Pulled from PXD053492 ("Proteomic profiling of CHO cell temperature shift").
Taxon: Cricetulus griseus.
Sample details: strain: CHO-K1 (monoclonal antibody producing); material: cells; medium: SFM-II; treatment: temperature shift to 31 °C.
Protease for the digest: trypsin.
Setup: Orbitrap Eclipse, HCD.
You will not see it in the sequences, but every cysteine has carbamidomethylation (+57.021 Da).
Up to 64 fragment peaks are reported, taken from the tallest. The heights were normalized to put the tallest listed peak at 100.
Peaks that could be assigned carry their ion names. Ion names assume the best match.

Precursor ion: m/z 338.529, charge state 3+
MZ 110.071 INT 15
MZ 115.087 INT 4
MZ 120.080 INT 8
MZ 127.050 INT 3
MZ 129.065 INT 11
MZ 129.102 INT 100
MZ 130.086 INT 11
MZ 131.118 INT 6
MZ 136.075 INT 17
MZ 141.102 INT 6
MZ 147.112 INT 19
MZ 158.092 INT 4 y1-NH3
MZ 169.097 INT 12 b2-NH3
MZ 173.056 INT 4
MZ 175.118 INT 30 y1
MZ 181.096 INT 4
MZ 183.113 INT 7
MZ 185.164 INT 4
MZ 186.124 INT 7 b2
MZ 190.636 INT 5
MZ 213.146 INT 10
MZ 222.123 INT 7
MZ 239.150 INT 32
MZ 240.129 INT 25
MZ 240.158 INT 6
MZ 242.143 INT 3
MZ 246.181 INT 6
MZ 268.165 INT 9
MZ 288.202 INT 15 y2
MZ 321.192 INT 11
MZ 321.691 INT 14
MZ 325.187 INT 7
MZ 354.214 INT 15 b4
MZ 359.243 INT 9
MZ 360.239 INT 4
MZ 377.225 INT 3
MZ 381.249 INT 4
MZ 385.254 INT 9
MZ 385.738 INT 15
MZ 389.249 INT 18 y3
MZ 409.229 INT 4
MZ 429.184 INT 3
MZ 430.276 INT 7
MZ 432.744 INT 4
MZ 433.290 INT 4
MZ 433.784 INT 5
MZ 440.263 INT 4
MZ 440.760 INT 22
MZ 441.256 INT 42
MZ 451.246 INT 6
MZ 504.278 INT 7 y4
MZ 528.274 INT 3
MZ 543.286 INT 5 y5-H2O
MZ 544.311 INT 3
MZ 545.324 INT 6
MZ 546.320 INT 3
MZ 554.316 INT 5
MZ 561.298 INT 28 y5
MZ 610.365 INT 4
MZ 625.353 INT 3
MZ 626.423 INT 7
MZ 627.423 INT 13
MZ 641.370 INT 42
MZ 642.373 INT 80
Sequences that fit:
* GKPAVGDTLR (0.99)
Theoretical neutral mass: 1012.5665 Da | Share of listed intensity explained: 17% | Backbone bonds with an ion: 7 of 9 | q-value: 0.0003 | Neutral mass: 1012.565 Da | Order not shown by the fragments: G1-K2, P3-A4